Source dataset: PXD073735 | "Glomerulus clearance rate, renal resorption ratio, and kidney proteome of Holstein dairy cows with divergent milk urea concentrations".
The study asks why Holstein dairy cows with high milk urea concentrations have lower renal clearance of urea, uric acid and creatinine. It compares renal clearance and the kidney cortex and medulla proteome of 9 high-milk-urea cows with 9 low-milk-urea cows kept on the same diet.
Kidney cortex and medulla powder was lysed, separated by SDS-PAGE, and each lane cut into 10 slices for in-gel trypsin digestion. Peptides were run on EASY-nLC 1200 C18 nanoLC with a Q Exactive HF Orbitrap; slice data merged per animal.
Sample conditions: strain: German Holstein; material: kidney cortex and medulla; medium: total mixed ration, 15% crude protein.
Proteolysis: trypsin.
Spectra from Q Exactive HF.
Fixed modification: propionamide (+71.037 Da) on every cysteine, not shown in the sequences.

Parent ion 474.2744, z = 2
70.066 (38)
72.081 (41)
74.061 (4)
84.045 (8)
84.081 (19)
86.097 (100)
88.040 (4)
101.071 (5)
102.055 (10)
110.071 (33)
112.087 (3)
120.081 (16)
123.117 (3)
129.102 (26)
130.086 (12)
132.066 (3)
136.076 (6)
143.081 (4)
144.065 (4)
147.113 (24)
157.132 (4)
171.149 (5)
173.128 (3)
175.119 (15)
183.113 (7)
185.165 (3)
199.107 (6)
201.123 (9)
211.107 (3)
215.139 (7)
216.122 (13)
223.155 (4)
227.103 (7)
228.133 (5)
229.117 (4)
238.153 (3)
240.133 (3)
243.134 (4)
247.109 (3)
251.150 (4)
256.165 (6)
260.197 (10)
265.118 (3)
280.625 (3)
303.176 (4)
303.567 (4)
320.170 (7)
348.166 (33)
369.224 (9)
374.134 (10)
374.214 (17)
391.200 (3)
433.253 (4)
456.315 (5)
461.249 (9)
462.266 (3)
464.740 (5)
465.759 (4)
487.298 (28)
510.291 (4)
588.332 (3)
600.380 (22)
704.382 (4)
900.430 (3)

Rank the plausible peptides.
[Gln->pyro-Glu]-QVHLLAQR - almost certain

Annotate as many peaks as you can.
175.119 -> y1; 303.176 -> y2; 374.214 -> y3; 487.298 -> y4; 600.380 -> y5; 369.224 -> y6 2+; 211.107 -> b2; 348.166 -> b3; 461.249 -> b4; 84.045 -> a1; 183.113 -> a2; 320.170 -> a3; 433.253 -> a4; 465.759 -> precursor-NH3 2+; 223.155 -> internal HL-CO; 251.150 -> internal HL; 72.081 -> immonium V; 86.097 -> immonium L/I; 101.071 -> immonium Q; 110.071 -> immonium H; 112.087 -> immonium R-NH3